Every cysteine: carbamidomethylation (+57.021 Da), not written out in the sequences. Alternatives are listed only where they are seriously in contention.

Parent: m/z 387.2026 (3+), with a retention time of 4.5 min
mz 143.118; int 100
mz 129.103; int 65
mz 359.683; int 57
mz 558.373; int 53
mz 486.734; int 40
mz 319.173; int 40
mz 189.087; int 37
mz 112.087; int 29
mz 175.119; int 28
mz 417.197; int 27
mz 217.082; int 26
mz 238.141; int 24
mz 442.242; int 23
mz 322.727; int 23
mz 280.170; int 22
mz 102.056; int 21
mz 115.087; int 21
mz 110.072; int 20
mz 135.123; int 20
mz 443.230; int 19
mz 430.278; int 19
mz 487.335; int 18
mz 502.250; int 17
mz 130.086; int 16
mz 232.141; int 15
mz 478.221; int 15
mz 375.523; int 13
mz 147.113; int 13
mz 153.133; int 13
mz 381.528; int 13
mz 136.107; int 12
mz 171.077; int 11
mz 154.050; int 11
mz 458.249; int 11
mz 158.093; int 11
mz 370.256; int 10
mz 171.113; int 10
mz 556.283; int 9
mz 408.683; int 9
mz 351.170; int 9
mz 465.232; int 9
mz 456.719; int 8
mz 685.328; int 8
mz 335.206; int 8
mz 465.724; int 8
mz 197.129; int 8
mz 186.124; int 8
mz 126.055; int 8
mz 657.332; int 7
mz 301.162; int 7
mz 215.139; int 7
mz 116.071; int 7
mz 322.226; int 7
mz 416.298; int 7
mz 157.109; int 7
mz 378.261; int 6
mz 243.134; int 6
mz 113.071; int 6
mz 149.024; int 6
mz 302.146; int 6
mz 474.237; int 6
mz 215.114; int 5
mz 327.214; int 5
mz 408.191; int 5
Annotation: 175.119 (y1), 232.141 (y2), 319.173 (y3), 238.141 (y4++), 359.683 (y6++), 417.197 (y7++), 171.113 (b2), 327.214 (b3), 442.242 (b4), 556.283 (b5), 685.328 (b6), 157.109 (y1-H2O), 158.093 (y1-NH3), 215.114 (y2-NH3), 301.162 (y3-H2O), 302.146 (y3-NH3), 458.249 (y4-NH3), 351.170 (y6-NH3++), 408.191 (y7-H2O++), 408.683 (y7-NH3++), 486.734 (y8-NH3++), 143.118 (a2), 657.332 (a6), 381.528 (parent-NH3+++), 102.056 (immonium E), 112.087 (immonium R-NH3)
Sequence: GIRDNERSGR
P(correct): 99%
Modified residues: none; Calculated monoisotopic mass: 1158.5854 Da; Precursor mass error: +0.5 ppm; Share of listed intensity explained: 47%; Cleavages seen: 8 of 9; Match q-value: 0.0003; Order not shown by the fragments: G1-I2

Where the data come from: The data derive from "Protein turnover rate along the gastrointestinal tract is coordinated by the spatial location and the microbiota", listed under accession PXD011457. organism=Mus musculus. The sample: treatment: germ-free. Proteins were cut into peptides with trypsin. Fragmentation was carried out by HCD.